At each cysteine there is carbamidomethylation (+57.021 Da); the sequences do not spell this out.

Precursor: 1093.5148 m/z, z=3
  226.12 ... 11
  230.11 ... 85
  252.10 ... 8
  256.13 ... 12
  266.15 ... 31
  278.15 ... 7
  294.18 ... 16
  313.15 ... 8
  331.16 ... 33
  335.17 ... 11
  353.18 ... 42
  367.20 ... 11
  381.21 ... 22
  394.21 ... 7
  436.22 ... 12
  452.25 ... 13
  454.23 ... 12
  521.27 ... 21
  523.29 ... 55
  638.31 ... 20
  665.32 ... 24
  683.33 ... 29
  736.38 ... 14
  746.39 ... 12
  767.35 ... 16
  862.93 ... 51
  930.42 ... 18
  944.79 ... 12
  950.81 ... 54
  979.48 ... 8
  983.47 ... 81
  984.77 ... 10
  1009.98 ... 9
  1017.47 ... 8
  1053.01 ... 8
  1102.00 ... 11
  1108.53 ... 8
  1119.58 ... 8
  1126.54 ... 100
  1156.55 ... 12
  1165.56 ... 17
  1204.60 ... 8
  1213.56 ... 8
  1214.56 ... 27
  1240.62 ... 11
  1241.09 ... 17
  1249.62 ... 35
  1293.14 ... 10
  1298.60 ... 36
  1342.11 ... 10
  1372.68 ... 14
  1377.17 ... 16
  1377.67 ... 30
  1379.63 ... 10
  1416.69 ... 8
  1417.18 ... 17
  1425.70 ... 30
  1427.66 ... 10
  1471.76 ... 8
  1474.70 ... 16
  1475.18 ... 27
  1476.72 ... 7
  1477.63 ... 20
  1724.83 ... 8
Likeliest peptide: TQTPPASPAPQPTEERLPSS[+79.9663]PVYEDAASFK
Conf.: 60%
Other possibilities: TQTPPASPAPQPTEERLPS[+79.9663]SPVYEDAASFK (prob. 35%)
Protein: Src substrate cortactin (CTTN, A0A1D5RDP4)
Explained peaks for the first candidate: internal PQ at 226.12, b2 at 230.11, internal PAS at 256.13, internal PPA at 266.15, y2 at 294.18, b3-H2O at 313.15, b3 at 331.16, internal PPAS at 353.18, internal TPPA at 367.20, y3 at 381.21, internal PAPQ at 394.21, y4 at 452.25, internal PPASPA at 521.27, y5 at 523.29, y6 at 638.31, b7-H2O at 665.32, b7 at 683.33, y7 at 767.35, y8 at 930.42, y19-H3PO4++ at 1053.01, y19++ at 1102.00, y10-H2O at 1108.53, y10 at 1126.54, b12-NH3 at 1156.55, y21-H3PO4++ at 1165.56, y21++ at 1214.56, y23-H3PO4++ at 1249.62, y23++ at 1298.60, y24++ at 1342.11, y26-H3PO4++ at 1377.17, y26-H3PO4++ isotope at 1377.67, y13-H3PO4 at 1379.63, y27-H3PO4++ at 1425.70, y27++ at 1474.70, y13 at 1477.63

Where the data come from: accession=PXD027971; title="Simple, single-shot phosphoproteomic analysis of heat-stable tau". Species in the dataset: Macaca mulatta and Rattus norvegicus. Recorded for this sample: material: dorsolateral prefrontal cortex; time: 7 years of age; age group: young; extract: heat-stable fraction, TiO2 phosphopeptide enrichment. The peptides result from digestion with trypsin. Mass spectrometer used: Q Exactive.